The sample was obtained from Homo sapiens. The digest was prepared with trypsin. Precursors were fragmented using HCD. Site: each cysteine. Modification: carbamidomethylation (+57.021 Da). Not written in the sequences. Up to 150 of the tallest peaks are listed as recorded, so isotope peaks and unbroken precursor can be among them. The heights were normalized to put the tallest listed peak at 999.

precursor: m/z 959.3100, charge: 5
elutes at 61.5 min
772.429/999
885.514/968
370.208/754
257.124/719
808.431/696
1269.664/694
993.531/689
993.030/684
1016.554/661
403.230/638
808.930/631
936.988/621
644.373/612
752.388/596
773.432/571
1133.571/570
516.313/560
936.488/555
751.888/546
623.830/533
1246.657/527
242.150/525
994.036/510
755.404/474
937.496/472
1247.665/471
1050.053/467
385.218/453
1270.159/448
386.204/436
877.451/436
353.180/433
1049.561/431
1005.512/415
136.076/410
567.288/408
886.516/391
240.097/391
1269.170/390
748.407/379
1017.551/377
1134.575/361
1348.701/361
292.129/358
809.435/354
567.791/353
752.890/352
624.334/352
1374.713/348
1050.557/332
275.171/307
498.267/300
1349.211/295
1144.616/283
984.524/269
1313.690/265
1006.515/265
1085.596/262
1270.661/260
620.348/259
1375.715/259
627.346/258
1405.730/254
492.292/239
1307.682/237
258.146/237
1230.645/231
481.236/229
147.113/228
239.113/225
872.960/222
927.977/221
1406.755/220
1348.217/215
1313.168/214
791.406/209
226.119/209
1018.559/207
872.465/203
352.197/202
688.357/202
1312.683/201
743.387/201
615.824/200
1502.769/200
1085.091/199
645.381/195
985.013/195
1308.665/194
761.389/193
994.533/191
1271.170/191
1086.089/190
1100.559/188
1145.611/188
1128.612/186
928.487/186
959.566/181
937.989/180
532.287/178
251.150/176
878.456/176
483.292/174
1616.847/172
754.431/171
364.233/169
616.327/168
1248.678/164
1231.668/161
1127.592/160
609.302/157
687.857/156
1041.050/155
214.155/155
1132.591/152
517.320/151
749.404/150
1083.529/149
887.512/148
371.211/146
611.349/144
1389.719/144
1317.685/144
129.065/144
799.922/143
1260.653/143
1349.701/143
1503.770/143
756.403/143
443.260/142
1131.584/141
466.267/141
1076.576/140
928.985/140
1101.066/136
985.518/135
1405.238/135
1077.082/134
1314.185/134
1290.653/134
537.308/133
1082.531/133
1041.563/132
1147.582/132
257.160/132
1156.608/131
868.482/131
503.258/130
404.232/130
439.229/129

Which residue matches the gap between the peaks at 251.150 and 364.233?
A residue mass of 113.084, that of leucine or isoleucine (L/I), matches the observed gap of 113.083.

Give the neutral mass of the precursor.
4791.514 Da, from (m/z − 1.00728) × 5.

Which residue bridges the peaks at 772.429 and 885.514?
Observed 113.085, residue mass 113.084, matched to leucine or isoleucine (L/I).

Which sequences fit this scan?
HLLQQQEQQLQQLQQLLASPQLTPEHQTVVYQMIQQIQQK
Chance of being right: 99%

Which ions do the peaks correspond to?
y_6 772.429, y_7 885.514, int LQQ 370.208, int QQ 257.124, b_13++ 808.431, y_21++ M+1 1269.664, b_16++ M+1 993.531, b_16++ 993.030, y_8 1016.554, y_3 403.230, b_13++ M+1 808.930, b_15++ M+1 936.988, y_5 644.373, b_12++ M+1 752.388, y_6 M+1 773.432, b_9 1133.571, y_4 516.313, b_15++ 936.488, b_12++ 751.888, b_10++ 623.830, b_10 1246.657, int LQ 242.150, b_16++ M+2 994.036, y_6-NH3 755.404, b_15++ M+2 937.496, b_10 M+1 1247.665, b_17++ M+1 1050.053, y_3-H2O 385.218, y_21++ M+2 1270.159, y_3-NH3 386.204, b_7 877.451, b_17++ 1049.561, b_8 1005.512, Imm-Y 136.076, b_9++ 567.288, y_7 M+1 886.516, y_21++ 1269.170, b_6 748.407, y_8 M+1 1017.551, b_9 M+1 1134.575, int YQ 292.129, b_13++ M+2 809.435, b_9++ M+1 567.791, b_12++ M+2 752.890, b_10++ M+1 624.334, b_11 1374.713, b_17++ M+2 1050.557, y_2 275.171, int LQQQ 498.267, y_9 1144.616, b_16-NH3++ 984.524, b_8 M+1 1006.515, b_18++ M+1 1085.596, y_21++ M+3 1270.661, b_5 620.348, b_11 M+1 1375.715, y_5-NH3 627.346, b_4 492.292, y_10 1307.682, y_2-NH3 258.146, y_1 147.113, b_14++ M+1 872.960, b_15-NH3++ 927.977, y_11 1406.755, b_23++ 1348.217, int PQ 226.119, y_8 M+2 1018.559, b_14++ 872.465, b_11++ M+1 688.357, y_22++ 1312.683, b_12 1502.769, b_18++ 1085.091, y_5 M+1 645.381, b_16++ M+3 994.533, b_18++ M+2 1086.089, y_9 M+1 1145.611, b_19++ 1128.612, b_15-NH3++ M+1 928.487, b_2 251.150, b_7 M+1 878.456, int LLQQ 483.292, b_3 364.233, b_10 M+2 1248.678, y_9-NH3 1127.592, b_11++ 687.857, b_17-NH3++ 1041.050, int LQ-CO 214.155, y_4 M+1 517.320, b_6 M+1 749.404, y_7 M+2 887.512, int LQQ M+1 371.211, y_11-NH3 1389.719, b_13-NH3++ 799.922, y_21-NH3++ 1260.653, b_12 M+1 1503.770, y_6-NH3 M+1 756.403, y_7++ 443.260, b_18-NH3++ 1076.576, b_15-NH3++ M+2 928.985, b_18-NH3++ M+1 1077.082, y_10-NH3 1290.653, y_2-H2O 257.160, y_19++ 1156.608, y_7-NH3 868.482, b_8++ 503.258, y_3 M+1 404.232, b_7++ 439.229

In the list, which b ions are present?
b2, b3, b4, b5, b6, b7, b8, b9, b10, b11, b12, b13, b14, b15, b16, b17, b18, b19 and b23.